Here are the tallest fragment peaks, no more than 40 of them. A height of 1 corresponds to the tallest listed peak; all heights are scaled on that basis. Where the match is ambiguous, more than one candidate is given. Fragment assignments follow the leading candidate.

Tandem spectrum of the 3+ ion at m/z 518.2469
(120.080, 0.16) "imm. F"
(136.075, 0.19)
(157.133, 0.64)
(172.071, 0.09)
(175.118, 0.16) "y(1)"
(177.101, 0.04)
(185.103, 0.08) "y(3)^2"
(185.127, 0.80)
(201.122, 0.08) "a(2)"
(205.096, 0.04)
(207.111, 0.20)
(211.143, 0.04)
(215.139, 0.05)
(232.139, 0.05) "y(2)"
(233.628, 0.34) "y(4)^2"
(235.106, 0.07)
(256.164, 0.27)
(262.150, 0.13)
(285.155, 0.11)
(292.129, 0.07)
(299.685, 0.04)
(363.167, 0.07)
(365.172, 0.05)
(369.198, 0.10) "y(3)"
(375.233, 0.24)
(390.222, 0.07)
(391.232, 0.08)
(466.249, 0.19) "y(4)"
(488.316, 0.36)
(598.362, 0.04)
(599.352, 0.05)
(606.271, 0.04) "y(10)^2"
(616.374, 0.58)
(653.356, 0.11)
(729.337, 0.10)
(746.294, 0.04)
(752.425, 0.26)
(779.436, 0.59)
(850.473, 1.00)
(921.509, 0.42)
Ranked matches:
#1 DLIHC(cam)VSFDPHGR (90%)
PTMs: carbamidomethylation on C5; Formula: C67H101N21O20S; Calculated mass: 1551.7252 Da; Error: -4.1 ppm; Share of listed intensity explained: 15%; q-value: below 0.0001; Neutral mass: 1551.719 Da

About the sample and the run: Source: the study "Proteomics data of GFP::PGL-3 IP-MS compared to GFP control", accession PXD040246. Sample source (organism): Caenorhabditis elegans. Sample conditions: material: embryos; treatment: heat stress (26 °C); extract: GFP-Trap immunoprecipitation. Enzyme: trypsin. Instrument = Orbitrap Exploris 480; fragmentation = HCD.